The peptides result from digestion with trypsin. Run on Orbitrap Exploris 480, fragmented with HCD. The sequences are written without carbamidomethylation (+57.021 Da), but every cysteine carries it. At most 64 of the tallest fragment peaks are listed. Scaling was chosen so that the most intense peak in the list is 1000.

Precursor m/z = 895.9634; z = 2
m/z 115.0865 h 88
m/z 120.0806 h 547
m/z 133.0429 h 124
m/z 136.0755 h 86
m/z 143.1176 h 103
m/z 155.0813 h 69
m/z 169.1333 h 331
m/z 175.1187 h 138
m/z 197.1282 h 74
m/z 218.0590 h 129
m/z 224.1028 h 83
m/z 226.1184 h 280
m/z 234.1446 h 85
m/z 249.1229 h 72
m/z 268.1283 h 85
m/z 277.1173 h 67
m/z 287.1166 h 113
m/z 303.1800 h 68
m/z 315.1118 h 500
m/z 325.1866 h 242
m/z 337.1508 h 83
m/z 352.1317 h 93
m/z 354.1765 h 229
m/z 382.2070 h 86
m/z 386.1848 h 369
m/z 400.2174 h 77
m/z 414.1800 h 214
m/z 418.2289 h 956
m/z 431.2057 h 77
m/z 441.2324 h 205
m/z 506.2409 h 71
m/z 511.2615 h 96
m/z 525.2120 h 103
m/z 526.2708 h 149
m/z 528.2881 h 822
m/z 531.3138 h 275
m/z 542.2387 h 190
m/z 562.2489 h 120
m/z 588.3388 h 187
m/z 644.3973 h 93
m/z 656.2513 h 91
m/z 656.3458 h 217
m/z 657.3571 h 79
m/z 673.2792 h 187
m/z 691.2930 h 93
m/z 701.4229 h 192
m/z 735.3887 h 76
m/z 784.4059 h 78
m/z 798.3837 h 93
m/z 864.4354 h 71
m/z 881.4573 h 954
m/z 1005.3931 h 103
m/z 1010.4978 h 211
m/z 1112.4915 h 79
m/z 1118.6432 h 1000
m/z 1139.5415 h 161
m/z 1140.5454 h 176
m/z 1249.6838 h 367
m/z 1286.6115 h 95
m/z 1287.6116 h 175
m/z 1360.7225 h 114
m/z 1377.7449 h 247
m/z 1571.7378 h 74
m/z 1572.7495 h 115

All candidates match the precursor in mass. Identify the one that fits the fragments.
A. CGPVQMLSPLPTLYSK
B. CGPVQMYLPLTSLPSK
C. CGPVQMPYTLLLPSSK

Best fit: C
Matched fragment ions of the b and y series: 9 for A, 10 for B and 12 for C.

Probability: 99%
Interpreted peaks:
234.1446  y2
418.2289  y4
531.3138  y5
644.3973  y6
1118.6432  y10
1249.6838  y11
1377.7449  y12
218.0590  b2
315.1118  b3
414.1800  b4
542.2387  b5
673.2792  b6
400.2174  y4-H2O
1360.7225  y12-NH3
525.2120  b5-NH3
656.2513  b6-NH3
133.0429  a1
287.1166  a3
386.1848  a4
325.1866  PVQ internal
382.2070  GPVQ internal
588.3388  PYTLL internal
701.4229  PYTLLL internal
136.0755  immonium Y
Likely also present: GIFGM[Oxidation]IYPGCPSTFEEPQQPQQR, charge 3, m/z 895.08; its peaks: y1 175.1187, y2 303.1800, y4 528.2881, y5 656.3458, y6 784.4059, b7 798.3837, y7 881.4573, y8 1010.4978, b10 1112.4915, y9 1139.5415, y10 1286.6115, y13 1571.7378